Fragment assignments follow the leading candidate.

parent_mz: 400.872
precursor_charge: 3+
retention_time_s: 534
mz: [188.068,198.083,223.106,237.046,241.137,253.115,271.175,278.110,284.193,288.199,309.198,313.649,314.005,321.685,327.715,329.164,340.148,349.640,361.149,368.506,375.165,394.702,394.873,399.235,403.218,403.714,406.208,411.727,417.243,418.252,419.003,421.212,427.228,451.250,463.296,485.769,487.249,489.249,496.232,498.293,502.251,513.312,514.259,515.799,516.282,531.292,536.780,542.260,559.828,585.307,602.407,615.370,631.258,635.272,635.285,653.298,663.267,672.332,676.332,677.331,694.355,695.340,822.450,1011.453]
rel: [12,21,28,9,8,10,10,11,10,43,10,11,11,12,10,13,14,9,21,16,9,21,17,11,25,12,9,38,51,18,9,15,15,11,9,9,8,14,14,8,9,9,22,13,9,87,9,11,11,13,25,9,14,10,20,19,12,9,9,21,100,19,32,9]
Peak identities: 288.199 = y2+, 417.243 = y3+, 531.292 = y4+, 694.355 = y5+, 822.450 = y6+, 411.727 = y6++, 536.780 = y8++, 271.175 = y2-NH3+, 399.235 = y3-H2O+, 514.259 = y4-NH3+, 676.332 = y5-H2O+, 677.331 = y5-NH3+, 403.218 = y6-NH3++, 361.149 = b3-H2O+, 489.249 = b4-H2O+, 653.298 = b5-NH3+, 394.873 = parent-H2O+++, 406.208 = KYN internal, 542.260 = SYKY internal
Possible identities: {"QSYKYNELR": "99%"}
Modified residues: none
Chemical formula: C53H81N15O17
Calculated mass: 1199.5935 Da
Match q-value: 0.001
Observed mass: 1199.594 Da

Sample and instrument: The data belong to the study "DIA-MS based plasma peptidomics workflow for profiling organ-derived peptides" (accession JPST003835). This one is from Mus musculus. Experimental condition: material: muscle; extract: endogenous peptide extract. The analysis was done without digesting the sample with a protease. Mass spectrometer: timsTOF HT.